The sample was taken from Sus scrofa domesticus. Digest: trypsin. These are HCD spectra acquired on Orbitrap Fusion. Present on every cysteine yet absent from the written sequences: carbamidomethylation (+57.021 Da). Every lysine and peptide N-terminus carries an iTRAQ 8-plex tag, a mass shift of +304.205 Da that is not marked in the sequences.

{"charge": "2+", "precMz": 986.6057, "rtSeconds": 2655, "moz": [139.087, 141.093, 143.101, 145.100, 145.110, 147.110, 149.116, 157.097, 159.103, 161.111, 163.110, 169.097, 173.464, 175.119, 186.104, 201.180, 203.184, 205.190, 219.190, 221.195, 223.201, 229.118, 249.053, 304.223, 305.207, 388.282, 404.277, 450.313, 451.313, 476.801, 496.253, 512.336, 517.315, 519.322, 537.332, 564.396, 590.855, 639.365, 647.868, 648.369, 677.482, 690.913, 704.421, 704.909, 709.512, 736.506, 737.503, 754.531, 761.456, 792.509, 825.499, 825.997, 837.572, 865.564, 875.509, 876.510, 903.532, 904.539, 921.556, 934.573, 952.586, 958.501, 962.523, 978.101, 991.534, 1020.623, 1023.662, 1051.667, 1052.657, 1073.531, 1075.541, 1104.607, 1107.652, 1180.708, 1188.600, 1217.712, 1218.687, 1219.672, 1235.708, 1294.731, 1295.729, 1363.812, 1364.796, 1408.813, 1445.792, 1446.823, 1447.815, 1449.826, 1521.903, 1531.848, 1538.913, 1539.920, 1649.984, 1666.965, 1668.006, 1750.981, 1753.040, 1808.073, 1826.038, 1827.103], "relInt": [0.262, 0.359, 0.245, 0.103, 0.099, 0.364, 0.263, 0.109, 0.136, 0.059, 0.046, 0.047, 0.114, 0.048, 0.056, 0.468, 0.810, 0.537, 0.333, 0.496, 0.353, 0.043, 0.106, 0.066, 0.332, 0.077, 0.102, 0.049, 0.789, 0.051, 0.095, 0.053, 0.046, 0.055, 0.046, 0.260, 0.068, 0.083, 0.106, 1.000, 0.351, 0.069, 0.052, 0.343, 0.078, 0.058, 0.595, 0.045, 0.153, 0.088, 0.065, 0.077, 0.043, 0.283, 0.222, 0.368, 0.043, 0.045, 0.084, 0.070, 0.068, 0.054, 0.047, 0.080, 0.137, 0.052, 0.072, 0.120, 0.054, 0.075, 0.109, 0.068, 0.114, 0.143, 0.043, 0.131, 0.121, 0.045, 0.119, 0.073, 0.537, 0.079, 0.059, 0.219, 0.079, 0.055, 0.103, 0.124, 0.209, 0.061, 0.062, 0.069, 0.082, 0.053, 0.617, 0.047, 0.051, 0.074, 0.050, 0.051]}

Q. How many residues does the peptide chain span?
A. Number of residues: 9.

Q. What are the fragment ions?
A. y1+ +K = 451.313, y2+ +L = 564.396, y3+ +I = 677.482, y4+ +D = 792.509, y5+ +E = 921.556, y6+ +V = 1020.623, y7+ +S = 1107.652, y8+ +Q = 1235.708, b1+ +K = 737.503, b2+ +Q = 865.564, b3+ +S = 952.586, b4+ +V = 1051.667, b5+ +E = 1180.708, b5++ = 590.855, b6+ +D = 1295.729, b6++ = 648.369, b7+ +I = 1408.813, b7++ = 704.909, b8+ +L = 1521.903, b8++ = 761.456, y5-H2O+ = 903.532, y5-NH3+ = 904.539, y8-H2O+ = 1217.712, y8-NH3+ = 1218.687, b3-H2O+ = 934.573, b6-H2O++ = 639.365, a1+ = 709.512, a2+ = 837.572, a4+ = 1023.662, precursor-NH3++ = 978.101

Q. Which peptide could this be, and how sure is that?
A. KQSVEDILK
Confidence: very high
Competing matches: none

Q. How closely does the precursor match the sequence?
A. Expected m/z 986.6139; deviation -8.3 ppm.